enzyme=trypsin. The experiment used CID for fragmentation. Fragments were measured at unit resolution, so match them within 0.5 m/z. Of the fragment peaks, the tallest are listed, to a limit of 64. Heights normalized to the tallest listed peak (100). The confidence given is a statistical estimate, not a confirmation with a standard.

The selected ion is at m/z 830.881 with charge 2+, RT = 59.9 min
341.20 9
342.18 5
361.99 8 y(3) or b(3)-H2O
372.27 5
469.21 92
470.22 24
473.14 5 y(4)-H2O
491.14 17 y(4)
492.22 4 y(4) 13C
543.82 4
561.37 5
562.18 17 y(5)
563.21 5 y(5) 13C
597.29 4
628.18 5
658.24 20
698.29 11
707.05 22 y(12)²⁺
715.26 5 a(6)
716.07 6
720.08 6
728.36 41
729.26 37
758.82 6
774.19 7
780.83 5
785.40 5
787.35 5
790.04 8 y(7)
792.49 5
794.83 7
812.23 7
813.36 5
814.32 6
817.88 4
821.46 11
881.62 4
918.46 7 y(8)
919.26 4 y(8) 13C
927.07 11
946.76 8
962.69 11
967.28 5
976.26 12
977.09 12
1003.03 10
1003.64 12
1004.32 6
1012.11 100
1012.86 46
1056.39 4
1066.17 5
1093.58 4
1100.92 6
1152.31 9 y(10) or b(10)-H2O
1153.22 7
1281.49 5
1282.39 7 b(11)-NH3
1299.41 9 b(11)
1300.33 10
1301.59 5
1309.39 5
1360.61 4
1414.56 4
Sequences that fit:
- TFMESFQEVAESQK (good)
Explained intensity: 17%; Bonds covered: 6 of 13; Order not shown by the fragments: T1-F2, M3-F6, E8-V9, S12-K14